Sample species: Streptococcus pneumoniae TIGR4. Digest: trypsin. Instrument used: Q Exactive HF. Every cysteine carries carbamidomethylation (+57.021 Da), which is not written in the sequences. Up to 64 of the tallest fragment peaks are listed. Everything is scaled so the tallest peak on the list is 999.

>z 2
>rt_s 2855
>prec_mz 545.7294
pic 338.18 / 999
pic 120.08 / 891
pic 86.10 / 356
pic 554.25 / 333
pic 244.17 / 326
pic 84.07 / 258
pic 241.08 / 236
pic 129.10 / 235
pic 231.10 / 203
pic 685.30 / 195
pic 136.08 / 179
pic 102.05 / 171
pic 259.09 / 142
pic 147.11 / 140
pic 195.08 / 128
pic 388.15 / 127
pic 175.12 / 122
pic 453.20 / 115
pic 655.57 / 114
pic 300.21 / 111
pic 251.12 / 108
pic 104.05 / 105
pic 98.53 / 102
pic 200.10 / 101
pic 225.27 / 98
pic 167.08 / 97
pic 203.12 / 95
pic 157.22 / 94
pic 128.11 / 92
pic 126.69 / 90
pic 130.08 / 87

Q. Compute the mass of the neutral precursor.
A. M = (m/z − 1.00728) × 2 = 1089.444 Da.

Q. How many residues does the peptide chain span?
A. 8 residues in total.

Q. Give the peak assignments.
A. {"y1 +R": 175.12, "y2 +Y": 338.18, "y3 +D": 453.20, "y4 +T": 554.25, "y5 +M": 685.30, "b2 +EE": 259.09, "b2-H2O": 241.08, "b3-H2O": 388.15, "a1": 102.05, "a2": 231.10, "immonium M": 104.05, "immonium F": 120.08, "immonium Y": 136.08}

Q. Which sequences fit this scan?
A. EEFMTDYR
Confidence in the match: 99%

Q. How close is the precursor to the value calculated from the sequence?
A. Referenced to the computed m/z of 545.7291, the error is +0.5 ppm.